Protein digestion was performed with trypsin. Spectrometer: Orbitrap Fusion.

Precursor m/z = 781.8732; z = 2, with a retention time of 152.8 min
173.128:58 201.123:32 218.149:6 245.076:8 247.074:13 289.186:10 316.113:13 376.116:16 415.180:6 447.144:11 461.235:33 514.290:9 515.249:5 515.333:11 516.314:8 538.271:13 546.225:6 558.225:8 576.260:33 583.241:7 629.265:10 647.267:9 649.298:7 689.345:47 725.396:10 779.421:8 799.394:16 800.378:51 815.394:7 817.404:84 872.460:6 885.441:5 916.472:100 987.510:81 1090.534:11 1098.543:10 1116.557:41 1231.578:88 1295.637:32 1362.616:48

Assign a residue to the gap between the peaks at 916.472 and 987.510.
The two peaks differ by 71.038; this matches alanine (A), residue mass 71.037.

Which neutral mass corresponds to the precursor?
1561.732 Da. Working: subtract the proton mass 1.00728 from the m/z, then multiply by 2.

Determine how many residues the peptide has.
A total of 15 residues.

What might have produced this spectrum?
#1 SIMDEAVQLDGDAAK, high, 99%

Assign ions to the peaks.
  218.149 y2
  289.186 y3
  461.235 y5
  576.260 y6
  689.345 y7
  817.404 y8
  916.472 y9
  987.510 y10
  1116.557 y11
  1231.578 y12
  1362.616 y13
  201.123 b2
  647.267 b6
  799.394 y8-H2O
  800.378 y8-NH3
  1098.543 y11-H2O
  558.225 b5-H2O
  629.265 b6-H2O
  173.128 a2
  245.076 DE internal
  247.074 MD internal
  316.113 DEA internal
  376.116 MDE internal
  415.180 DEAV internal